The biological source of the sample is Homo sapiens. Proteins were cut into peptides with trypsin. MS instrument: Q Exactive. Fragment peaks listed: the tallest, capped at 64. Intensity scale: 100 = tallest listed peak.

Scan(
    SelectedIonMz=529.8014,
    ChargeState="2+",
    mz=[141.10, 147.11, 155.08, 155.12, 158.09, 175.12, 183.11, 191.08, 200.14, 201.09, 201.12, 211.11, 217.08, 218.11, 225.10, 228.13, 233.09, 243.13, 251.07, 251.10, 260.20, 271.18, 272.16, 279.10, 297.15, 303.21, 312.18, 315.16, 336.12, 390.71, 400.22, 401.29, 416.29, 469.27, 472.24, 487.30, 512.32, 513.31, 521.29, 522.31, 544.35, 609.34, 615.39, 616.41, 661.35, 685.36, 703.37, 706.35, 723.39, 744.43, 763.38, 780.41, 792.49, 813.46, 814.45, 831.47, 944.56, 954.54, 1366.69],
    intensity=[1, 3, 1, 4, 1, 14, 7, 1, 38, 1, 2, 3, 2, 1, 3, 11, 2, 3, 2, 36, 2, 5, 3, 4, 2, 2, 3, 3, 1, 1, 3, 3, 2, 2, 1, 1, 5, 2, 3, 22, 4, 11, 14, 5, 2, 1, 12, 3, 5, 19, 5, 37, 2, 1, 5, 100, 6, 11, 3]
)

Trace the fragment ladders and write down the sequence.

The precursor ion (m/z 529.8014, charge 2+) has a neutral mass of 1057.588 Da.

y ladder (C-terminus first), start = water + proton (19.018):
y1 147.11: +128.09 = K
y2 303.21: +156.10 = R
y3 416.29: +113.08 = L/I
y4 544.35: +128.06 = Q
y5 615.39: +71.04 = A
y6 744.43: +129.04 = E
y7 831.47: +87.04 = S
y8 944.56: +113.09 = L/I
From the final y ion to the whole peptide (MH+): 114.04 = N

For the b series, read from the N-terminus and start from a proton (1.007):
b2 228.13: +227.12 = tentatively A + R, or L/I + N, or Q + V, order unknown
b3 315.16: +87.03 = S

Result: NLSEAQLRK, 1057.588 Da (calculated). The masses do not tell L from I, so that choice is not read from the ladders.

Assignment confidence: 0.99
Explained peaks: 147.11 is y(1)+ +K, 303.21 is y(2)+ +R, 416.29 is y(3)+ +L, 544.35 is y(4)+ +Q, 615.39 is y(5)+ +A, 744.43 is y(6)+ +E, 831.47 is y(7)+ +S, 944.56 is y(8)+ +L, 228.13 is b(2)+ +NL, 315.16 is b(3)+ +S, 813.46 is y(7)-H2O+, 211.11 is b(2)-NH3+, 297.15 is b(3)-H2O+, 200.14 is a(2)+, 521.29 is p-NH3++, 183.11 is int(LS-H2O), 201.09 is int(EA), 201.12 is int(LS), 217.08 is int(SE)